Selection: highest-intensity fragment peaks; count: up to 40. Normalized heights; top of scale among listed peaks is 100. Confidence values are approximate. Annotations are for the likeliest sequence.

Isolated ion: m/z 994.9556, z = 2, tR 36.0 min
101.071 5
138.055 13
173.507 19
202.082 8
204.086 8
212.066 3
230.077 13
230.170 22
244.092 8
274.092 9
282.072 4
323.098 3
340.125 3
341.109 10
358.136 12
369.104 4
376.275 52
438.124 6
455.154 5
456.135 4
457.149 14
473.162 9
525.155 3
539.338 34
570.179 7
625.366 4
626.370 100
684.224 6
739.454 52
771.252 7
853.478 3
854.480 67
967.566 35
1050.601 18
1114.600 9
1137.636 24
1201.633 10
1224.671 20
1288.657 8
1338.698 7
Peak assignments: 376.275 (y_1) | 539.338 (y_2) | 626.370 (y_3) | 739.454 (y_4) | 854.480 (y_5) | 967.566 (y_6) | 1114.600 (y_7) | 1201.633 (y_8) | 1288.657 (y_9) | 230.077 (b_2) | 358.136 (b_3) | 473.162 (b_4) | 1050.601 (y_7-CH4SO) | 1137.636 (y_8-CH4SO) | 1224.671 (y_9-CH4SO) | 212.066 (b_2-H2O) | 340.125 (b_3-H2O) | 341.109 (b_3-NH3) | 455.154 (b_4-H2O) | 456.135 (b_4-NH3) | 570.179 (b_5-NH3) | 684.224 (b_6-NH3) | 771.252 (b_7-NH3) | 202.082 (a_2) | 244.092 (int. DQ) | 101.071 (imm Q) | 230.170 (cleaved tag)
Peptide call: NDQDNNSSM(ox)IDISYK(tmt)
ID confidence: confident
Modifications: oxidation on M9 and a TMT 6/10/11-plex tag on K15
Calculated mass: 1987.8996 Da
Intensity explained: 85%
Bond coverage: 12 of 14
Observed mass: 1987.897 Da
Residues the ladder does not order: N1-D2

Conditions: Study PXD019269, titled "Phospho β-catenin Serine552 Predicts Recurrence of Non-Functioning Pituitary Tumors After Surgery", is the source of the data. Sample organism: Homo sapiens. Sample details: material: pituitary tumour tissue; clinical group: non-functioning pituitary tumour; extract: TiO2 phosphopeptide enrichment; tmt channels: non-invasive/non-recurrent (126), invasive (127, 129), recurrent (130); fraction: bRPLC fraction 9. Proteins were digested with trypsin. MS instrument: LTQ Orbitrap | fragmentation: HCD.